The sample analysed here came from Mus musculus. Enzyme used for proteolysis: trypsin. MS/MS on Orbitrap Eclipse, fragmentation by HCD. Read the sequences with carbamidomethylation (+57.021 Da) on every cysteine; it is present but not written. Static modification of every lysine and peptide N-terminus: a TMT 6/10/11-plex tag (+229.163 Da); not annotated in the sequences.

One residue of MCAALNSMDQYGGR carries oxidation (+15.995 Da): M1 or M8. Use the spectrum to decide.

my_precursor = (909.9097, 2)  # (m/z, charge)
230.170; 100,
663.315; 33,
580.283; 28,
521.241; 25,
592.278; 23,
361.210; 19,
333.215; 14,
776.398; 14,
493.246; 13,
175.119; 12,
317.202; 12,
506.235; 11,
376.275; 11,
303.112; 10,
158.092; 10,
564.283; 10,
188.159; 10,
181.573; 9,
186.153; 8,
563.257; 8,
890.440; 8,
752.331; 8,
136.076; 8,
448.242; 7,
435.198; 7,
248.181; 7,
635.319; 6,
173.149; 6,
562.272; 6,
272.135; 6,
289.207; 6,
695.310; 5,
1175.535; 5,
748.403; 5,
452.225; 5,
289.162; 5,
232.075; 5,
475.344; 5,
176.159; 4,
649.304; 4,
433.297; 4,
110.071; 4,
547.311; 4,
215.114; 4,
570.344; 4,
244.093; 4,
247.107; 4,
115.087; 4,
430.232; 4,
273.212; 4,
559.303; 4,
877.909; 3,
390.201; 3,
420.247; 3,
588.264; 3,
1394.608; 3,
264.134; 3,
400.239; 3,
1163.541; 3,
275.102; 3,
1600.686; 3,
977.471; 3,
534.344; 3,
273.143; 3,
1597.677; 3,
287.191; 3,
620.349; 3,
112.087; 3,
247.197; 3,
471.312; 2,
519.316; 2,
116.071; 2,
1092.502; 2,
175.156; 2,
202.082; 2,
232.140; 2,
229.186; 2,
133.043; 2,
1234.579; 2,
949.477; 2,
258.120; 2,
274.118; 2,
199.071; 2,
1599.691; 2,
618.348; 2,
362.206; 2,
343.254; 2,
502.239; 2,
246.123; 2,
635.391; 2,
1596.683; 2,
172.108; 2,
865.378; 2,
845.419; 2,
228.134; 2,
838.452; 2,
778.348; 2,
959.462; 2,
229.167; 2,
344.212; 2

MCAALNSM[Oxidation]DQYGGR, modified at M8. b2 at 521.241, b3 at 592.278 and b4 at 663.315 will fit M8 but will not fit M1.

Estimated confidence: confident
Peak annotations:
- 230.17: intact tag
- 663.32: b4
- 580.28: y5
- 521.24: b2
- 592.28: b3
- 361.21: b1
- 333.22: a1
- 776.40: b5
- 493.25: a2
- 175.12: y1
- 303.11: internal CAA
- 158.09: y1-NH3
- 564.28: a3
- 563.26: y5-NH3
- 890.44: b6
- 136.08: imm Y
- 435.20: y4-NH3
- 635.32: a4
- 272.14: y3-NH3
- 695.31: y6
- 1175.54: b9-CH4SO
- 748.40: a5
- 452.23: y4
- 289.16: y3
- 232.08: internal CA
- 215.11: y2-NH3
- 244.09: internal DQ
- 877.91: precursor-CH4SO++
- 1394.61: y13-CH4SO
- 1163.54: y11-CH4SO
- 977.47: b7
- 112.09: imm R-NH3
- 1092.50: y10-CH4SO
- 202.08: internal NS
- 232.14: y2
- 133.04: imm C(cam)
- 1234.58: y12-CH4SO
- 949.48: a7
- 865.38: y8-CH4SO
- 228.13: internal LN
- 778.35: y7-CH4SO
- 959.46: b7-H2O